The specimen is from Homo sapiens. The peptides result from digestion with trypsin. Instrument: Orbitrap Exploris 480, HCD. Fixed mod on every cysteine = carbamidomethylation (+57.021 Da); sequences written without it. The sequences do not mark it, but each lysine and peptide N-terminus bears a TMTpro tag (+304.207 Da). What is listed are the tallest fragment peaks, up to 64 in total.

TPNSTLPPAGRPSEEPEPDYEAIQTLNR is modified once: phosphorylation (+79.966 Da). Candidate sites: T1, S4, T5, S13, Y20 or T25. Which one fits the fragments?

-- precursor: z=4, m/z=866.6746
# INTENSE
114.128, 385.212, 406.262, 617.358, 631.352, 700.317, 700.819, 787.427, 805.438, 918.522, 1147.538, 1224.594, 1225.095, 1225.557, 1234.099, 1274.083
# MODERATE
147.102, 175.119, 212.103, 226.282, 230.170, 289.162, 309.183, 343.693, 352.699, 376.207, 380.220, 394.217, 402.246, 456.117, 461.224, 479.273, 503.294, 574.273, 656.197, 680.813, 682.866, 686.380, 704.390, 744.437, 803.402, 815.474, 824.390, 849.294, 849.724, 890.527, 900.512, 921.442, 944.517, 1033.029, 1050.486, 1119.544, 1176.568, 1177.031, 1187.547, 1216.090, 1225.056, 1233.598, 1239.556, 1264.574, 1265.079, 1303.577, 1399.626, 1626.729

For y5 at 631.352, y6 at 744.437 and y7 at 815.474, Y20 gives a match and placement on T25 gives none. A modification at Y20 accounts for y11^2 at 700.317, y9 at 1187.547 and y11 at 1399.626, whereas one at S13 does not. y11^2 at 700.317, b5 at 805.438 and b6 at 918.522: consistent with Y20, not with T5. It is on Y20, making the peptide TPNSTLPPAGRPSEEPEPDY[Phospho]EAIQTLNR.

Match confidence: secure
Fragment annotation: {"y1": 175.119, "y2": 289.162, "y3": 402.246, "y4": 503.294, "y5": 631.352, "y6": 744.437, "y7": 815.474, "y8": 944.517, "y9": 1187.547, "y11": 1399.626, "y11^2": 700.317, "y21^2": 1225.056, "b1": 406.262, "b3": 617.358, "b4": 704.390, "b5": 805.438, "b6": 918.522, "b17^2": 1033.029, "y22-H2O^2": 1264.574, "y22-NH3^2": 1265.079, "b4-H2O": 686.380, "b5-H2O": 787.427, "b6-H2O": 900.512, "a6": 890.527, "int PN": 212.103, "int PDY[Phospho]": 456.117, "int PPAGR": 479.273, "int PDY[Phospho]EA": 656.197, "y11^2 iso1": 700.819, "y21^2 iso1": 1225.557}